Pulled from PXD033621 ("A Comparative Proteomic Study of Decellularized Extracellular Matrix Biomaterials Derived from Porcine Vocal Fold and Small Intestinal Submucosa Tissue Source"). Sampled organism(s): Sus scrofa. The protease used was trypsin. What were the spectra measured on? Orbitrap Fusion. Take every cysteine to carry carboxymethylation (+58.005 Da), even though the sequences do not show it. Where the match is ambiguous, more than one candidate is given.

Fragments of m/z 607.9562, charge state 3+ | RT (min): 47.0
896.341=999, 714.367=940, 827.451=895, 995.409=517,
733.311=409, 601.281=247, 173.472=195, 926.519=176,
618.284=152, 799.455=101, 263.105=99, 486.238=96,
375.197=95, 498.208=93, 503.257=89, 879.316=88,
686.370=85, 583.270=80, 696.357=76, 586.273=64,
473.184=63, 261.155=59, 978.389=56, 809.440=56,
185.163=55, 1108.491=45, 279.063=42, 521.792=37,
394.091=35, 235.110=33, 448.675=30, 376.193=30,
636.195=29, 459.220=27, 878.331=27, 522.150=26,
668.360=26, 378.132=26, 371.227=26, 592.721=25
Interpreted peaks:
y2 261.155
y3 375.197
y4 503.257
y5 618.284
y6 733.311
y7 896.341
y7(2+) 448.675
y8 995.409
y8(2+) 498.208
y9 1108.491
b3 371.227
b5 601.281
b6 714.367
b7 827.451
b8 926.519
y7-H2O 878.331
y7-NH3 879.316
y8-NH3 978.389
b5-H2O 583.270
b6-H2O 696.357
b7-H2O 809.440
a6 686.370
a7 799.455
VM[Dioxidation]-CO internal 235.110
VM[Dioxidation] internal 263.105
M[Dioxidation]D internal 279.063
VM[Dioxidation]D internal 378.132
M[Dioxidation]DD internal 394.091
LEDD internal 473.184
M[Dioxidation]DDQ internal 522.150
Hits:
#1 KLEDDILVM[Dioxidation]DDQNNK - 90%
Share of listed intensity explained: 91%; Precursor neutral mass: 1820.847 Da